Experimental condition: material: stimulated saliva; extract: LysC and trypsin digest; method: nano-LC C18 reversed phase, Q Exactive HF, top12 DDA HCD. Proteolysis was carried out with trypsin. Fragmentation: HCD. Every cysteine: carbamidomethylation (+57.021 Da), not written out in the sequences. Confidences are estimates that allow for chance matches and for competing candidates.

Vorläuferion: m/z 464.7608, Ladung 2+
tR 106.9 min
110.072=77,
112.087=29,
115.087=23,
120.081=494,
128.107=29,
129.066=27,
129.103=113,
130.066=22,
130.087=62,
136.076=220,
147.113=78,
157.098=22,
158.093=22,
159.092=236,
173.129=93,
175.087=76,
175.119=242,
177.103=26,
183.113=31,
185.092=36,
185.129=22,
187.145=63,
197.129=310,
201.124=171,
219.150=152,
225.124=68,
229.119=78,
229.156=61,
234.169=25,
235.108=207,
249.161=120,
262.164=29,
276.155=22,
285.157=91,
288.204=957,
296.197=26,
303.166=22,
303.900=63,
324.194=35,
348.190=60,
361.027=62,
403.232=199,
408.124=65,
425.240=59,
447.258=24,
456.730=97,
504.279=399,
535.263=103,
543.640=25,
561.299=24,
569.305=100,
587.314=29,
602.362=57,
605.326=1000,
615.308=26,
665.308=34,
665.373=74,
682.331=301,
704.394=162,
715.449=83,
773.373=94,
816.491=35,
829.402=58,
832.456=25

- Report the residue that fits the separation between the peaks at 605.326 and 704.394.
  The match is valine (V): gap 99.068, residue mass 99.068.

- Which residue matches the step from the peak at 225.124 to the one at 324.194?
  Gap of 99.070 observed, consistent with residue mass 99.068 for valine (V).

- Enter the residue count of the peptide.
  Number of residues: 8.

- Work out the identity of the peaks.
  {"175.119": "y1 +R", "288.204": "y2 +L", "403.232": "y3 +D", "504.279": "y4 +T", "605.326": "y5 +T", "303.166": "y5 2+", "704.394": "y6 +V", "225.124": "b2 +(-17.03)-QI", "324.194": "b3 +V", "425.240": "b4 +T", "158.093": "y1-NH3", "587.314": "y5-H2O", "197.129": "a2", "296.197": "a3", "173.129": "VT-CO internal", "183.113": "VT-H2O internal", "201.124": "VT internal", "229.119": "DL internal", "112.087": "immonium R-NH3"}

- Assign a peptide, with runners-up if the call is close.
  1) (-17.03)-QIVTTDLR [99%]